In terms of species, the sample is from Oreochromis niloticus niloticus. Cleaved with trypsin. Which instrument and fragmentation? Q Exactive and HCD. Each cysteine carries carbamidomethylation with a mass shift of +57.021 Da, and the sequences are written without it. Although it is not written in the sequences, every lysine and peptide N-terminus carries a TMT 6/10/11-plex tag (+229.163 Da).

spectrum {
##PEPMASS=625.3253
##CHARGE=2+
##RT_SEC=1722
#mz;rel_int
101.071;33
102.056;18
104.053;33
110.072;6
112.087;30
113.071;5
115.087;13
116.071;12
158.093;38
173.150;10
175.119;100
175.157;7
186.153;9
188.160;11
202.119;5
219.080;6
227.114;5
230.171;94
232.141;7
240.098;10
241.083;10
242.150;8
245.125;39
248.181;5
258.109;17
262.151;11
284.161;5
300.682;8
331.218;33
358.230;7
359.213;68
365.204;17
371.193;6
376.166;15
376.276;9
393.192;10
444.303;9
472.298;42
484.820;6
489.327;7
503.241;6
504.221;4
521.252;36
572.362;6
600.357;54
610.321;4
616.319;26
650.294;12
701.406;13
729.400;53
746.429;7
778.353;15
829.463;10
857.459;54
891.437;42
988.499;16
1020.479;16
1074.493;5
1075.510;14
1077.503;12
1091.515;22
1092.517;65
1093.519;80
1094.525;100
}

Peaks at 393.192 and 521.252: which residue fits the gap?
The peaks are 128.060 apart, matching glutamine (Q) with residue mass 128.059.

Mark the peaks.
101.071	immonium Q
102.056	immonium E
104.053	immonium M
112.087	immonium R-NH3
158.093	y1-NH3+
175.119	y1+
219.080	int(MS)
230.171	tag ion
240.098	int(QE-H2O)
242.150	int(LQ)
245.125	y2-NH3+
258.109	int(QE)
262.151	y2+
331.218	a1+
359.213	b1+
371.193	int(LQE)
376.166	y3-NH3+
393.192	y3+
444.303	a2+
472.298	b2+
503.241	y4-H2O+
504.221	y4-NH3+
521.252	y4+
572.362	a3+
600.357	b3+
616.319	prec-H2O++
650.294	y5+
701.406	a4+
729.400	b4+
778.353	y6+
829.463	a5+
857.459	b5+
891.437	y7+
988.499	b6+

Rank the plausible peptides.
ELQEQMSR, 99%

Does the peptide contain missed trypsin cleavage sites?
None.